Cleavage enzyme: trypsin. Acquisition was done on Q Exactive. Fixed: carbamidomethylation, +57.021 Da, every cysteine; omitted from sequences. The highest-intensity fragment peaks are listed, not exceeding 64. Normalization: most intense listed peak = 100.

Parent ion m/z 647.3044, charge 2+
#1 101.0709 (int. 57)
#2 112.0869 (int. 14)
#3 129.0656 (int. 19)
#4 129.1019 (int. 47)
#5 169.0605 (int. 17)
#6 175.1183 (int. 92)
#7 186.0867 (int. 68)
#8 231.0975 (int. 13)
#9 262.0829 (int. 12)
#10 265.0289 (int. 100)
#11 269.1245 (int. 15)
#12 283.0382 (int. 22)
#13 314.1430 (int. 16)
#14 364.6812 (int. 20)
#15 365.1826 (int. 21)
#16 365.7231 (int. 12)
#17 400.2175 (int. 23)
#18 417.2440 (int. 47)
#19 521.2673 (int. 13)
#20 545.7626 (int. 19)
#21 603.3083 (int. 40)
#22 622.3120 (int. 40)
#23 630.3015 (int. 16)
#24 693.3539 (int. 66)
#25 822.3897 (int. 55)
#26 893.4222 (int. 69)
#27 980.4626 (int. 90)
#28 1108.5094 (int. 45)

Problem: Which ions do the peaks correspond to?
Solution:
y1: 175.1183
y5: 521.2673
y6: 622.3120
y7: 693.3539
y8: 822.3897
y9: 893.4222
y10: 980.4626
y11: 1108.5094
b2: 186.0867
b3: 314.1430
y11-H2O++: 545.7626
b2-NH3: 169.0605
Imm-Q: 101.0709
Imm-R-NH3: 112.0869

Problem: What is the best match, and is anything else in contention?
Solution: GQQSAEATASTSR
Chance of being right: 99%